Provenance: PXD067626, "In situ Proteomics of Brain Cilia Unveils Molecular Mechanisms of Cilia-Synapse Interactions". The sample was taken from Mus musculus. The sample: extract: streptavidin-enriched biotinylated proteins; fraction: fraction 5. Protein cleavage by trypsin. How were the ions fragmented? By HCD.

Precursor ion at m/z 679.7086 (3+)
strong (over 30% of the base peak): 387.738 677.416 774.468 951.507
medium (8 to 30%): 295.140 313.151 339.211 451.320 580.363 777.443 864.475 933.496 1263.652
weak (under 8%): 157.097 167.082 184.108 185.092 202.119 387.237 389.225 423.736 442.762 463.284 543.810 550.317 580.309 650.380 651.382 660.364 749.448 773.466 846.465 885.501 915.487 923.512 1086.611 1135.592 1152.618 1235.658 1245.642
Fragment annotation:
y1 +K(+304.21) 451.32
y2 +E 580.36
y3 +P 677.42
y3²⁺ 339.21
y4 +P 774.47
y4²⁺ 387.74
y7 +PSQ 1086.61
y7²⁺ 543.81
b2 +(+304.21)-GT 463.28
b3 +S 550.32
b5 +QV 777.44
b6 +S 864.48
b7 +S 951.51
b9 +PS 1135.59
b10 +Q 1263.65
y5-NH3 885.50
y5-H2O²⁺ 442.76
b4-H2O 660.36
b6-H2O 846.47
b7-H2O 933.50
b10-H2O 1245.64
a5 749.45
a7 923.51
a10 1235.66
int SP-CO 157.10
int SP-H2O 167.08
int SP 185.09
int PSQ-H2O 295.14
int PSQ 313.15
Interpretation: (+304.21)-GTSQVSSPSQPPEK(+304.21)
How sure: 99%
PTMs: a TMTpro tag on the N-terminus and a TMTpro tag on K14; Molecular formula: C75[13C]14H147N19[15N]4O30; Backbone bonds with an ion: 10 of 13; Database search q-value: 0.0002; Protein's organism: Mus musculus; Precursor neutral mass: 2036.104 Da; Order not fixed by the main ion series: G1-T2, Q4-V5, P8-S9